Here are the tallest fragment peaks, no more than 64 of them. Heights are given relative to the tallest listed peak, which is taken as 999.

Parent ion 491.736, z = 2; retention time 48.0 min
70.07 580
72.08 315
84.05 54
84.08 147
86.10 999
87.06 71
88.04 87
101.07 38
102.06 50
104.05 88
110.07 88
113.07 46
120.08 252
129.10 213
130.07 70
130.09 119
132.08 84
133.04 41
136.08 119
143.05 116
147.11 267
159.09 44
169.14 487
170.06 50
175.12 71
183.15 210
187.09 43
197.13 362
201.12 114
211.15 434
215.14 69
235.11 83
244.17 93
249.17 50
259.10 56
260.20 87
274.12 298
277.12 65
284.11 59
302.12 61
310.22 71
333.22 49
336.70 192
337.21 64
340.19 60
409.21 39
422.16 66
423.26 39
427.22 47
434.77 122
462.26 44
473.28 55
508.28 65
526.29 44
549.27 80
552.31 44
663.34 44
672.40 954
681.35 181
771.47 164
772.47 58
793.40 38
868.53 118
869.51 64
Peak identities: {"147.11": "y1 +K", "260.20": "y2 +I", "423.26": "y3 +Y", "552.31": "y4 +E", "681.35": "y5 +E", "302.12": "b2 +DW", "129.10": "y1-H2O", "130.09": "y1-NH3", "663.34": "y5-H2O", "284.11": "b2-H2O", "88.04": "a1", "274.12": "a2", "84.05": "imm(E-H2O)", "84.08": "imm(K-NH3)", "86.10": "imm(L/I)", "102.06": "imm(E)", "136.08": "imm(Y)", "159.09": "imm(W)"}
What it could be:
1. DWEEYIK [85%]
Chemical formula: C46H63N9O15 | Calculated monoisotopic mass: 981.4444 Da | Matched intensity: 31% | Cleavages seen: 5 of 6 | Protein: Damage-control phosphatase ARMT1 (ARMT1, Q9H993) | Protein positions: 318-324 | Protein's organism: Homo sapiens | Measured neutral mass: 981.457 Da | Cleavage: one end was not made by the enzyme | Order taken from the database: D1-W2

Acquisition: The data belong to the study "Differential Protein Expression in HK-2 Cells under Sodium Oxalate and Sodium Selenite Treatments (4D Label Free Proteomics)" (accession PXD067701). The sample material stems from Homo sapiens. Sample details: strain: HK-2; material: cells. Enzyme used for proteolysis: trypsin. Measured on Q Exactive (HCD).